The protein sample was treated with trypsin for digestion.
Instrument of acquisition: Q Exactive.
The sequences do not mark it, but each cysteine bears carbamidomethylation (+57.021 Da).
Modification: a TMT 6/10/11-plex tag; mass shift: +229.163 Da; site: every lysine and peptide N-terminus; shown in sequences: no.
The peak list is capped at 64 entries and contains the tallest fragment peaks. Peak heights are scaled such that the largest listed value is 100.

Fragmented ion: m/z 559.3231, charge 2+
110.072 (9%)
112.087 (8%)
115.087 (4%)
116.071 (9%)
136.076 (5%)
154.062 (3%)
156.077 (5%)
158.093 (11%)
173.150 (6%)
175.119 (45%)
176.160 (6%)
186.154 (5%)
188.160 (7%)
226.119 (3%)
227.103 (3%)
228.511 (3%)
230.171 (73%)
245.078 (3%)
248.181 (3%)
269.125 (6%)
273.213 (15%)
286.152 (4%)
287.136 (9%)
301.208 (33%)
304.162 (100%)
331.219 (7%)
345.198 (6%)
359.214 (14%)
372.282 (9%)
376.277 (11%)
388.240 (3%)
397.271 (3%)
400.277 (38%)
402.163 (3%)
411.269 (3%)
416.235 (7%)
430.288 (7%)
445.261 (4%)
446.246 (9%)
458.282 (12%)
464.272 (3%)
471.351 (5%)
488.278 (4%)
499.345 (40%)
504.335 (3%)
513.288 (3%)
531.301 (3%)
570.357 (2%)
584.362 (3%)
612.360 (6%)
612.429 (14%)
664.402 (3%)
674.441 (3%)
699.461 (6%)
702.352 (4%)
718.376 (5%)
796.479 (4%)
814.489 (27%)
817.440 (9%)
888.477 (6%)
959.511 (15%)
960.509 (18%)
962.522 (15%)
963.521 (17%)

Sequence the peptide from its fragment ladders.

The precursor sits at m/z 559.3231 with charge 2+, so the neutral mass is 1116.632 Da.

The y ions, taken from the C-terminus, build up from water plus a proton (19.018):
y1 175.119: +156.101 = R
y2 304.162: +129.043 = E
y? 718.376: +414.214 = a gap, not read here
y? 817.440: +99.064 = V
From the final y ion to the whole peptide (MH+): 300.20 = A with the terminal +229.16

b ions read from the N-terminal end; the starting point is a proton (1.007):
b1 301.208: +300.201 = A with the terminal +229.16
b2 400.277: +99.069 = V
b3 499.345: +99.068 = V
b4 612.429: +113.084 = L/I
b5 699.461: +87.032 = S
b6 814.489: +115.028 = D
Gap from the last b ion to MH+ - H2O: 285.14 = a gap, perhaps E + R, or V + W

The match is AVVISDER (calculated mass 1116.634 Da). Caveat: nothing in these steps tells L from I.

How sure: 99%
What each peak is: 304.162 [y2], 230.171 [whole tag], 175.119 [y1], 499.345 [b3], 400.277 [b2], 301.208 [b1], 814.489 [b6], 273.213 [a1], 612.429 [b4], 158.093 [y1-NH3], 817.440 [y7], 372.282 [a2], 287.136 [y2-NH3], 112.087 [R-NH3 immonium], 699.461 [b5], 471.351 [a3], 718.376 [y6], 286.152 [y2-H2O], 796.479 [b6-H2O], 245.078 [internal DE], 402.163 [y3-NH3]